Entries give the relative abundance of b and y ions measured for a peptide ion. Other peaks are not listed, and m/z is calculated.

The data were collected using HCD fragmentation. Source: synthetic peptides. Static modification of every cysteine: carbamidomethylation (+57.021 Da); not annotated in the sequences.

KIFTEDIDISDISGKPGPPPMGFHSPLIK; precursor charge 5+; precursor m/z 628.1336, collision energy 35
147.113	78	y1
187.144	28	y3^2+
242.186	18	b2
260.197	32	y2
347.716	9	y6^2+
389.255	17	b3
421.250	5	y7^2+
449.761	10	y8^2+
470.334	32	y4
492.267	14	y14^3+
557.366	18	y5
563.807	15	y10^2+
582.984	23	y17^3+
612.334	32	y11^2+
619.345	30	b5
620.678	13	y18^3+
660.860	53	y12^2+
688.031	8	y20^3+
689.371	22	y13^2+
694.425	13	y6
734.372	99	b6
737.897	77	y14^2+
801.945	10	y15^2+
830.456	26	y16^2+
847.456	25	b7
873.972	51	y17^2+
898.515	18	y8
930.514	13	y18^2+
962.483	100	b8
1029.555	10	y9
1031.543	15	y20^2+
1126.608	27	y10
1223.661	23	y11
1277.626	8	b11
1320.713	9	y12
1474.787	17	y14

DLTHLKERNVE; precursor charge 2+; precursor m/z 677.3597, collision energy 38
148.060	11	y1
229.118	23	b2
247.129	3	y2
330.166	5	b3
444.251	3	y7^2+
467.225	23	b4
497.277	3	b8^2+
512.780	39	y8^2+
517.273	24	y4
554.299	16	b9^2+
563.304	15	y9^2+
580.309	7	b5
603.833	3	b10^2+
619.846	3	y10^2+
646.315	28	y5
774.410	100	y6
887.495	96	y7
1024.553	30	y8
1107.591	3	b9
1125.601	12	y9

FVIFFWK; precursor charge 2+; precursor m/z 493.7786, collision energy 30
147.113	6	y1
247.144	44	b2
333.192	21	y2
360.228	5	b3
370.710	5	y5^2+
480.261	22	y3
627.329	34	y4
740.413	100	y5
839.481	14	y6

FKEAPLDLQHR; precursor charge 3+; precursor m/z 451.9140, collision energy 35
156.593	3	y2^2+
175.119	41	y1
220.622	2	y3^2+
276.171	15	b2
277.164	14	y4^2+
287.155	11	b5^2+
312.178	35	y2
334.677	7	y5^2+
343.697	1	b6^2+
391.219	8	y6^2+
401.211	4	b7^2+
405.213	11	b3
439.746	100	y7^2+
440.236	84	y3
475.264	19	y8^2+
476.250	23	b4
521.782	2	b9^2+
539.786	5	y9^2+
553.320	47	y4
573.303	9	b5
603.833	9	y10^2+
668.347	79	y5
686.387	2	b6
781.432	24	y6
801.414	9	b7
878.484	23	y7
949.521	5	y8
1078.564	2	y9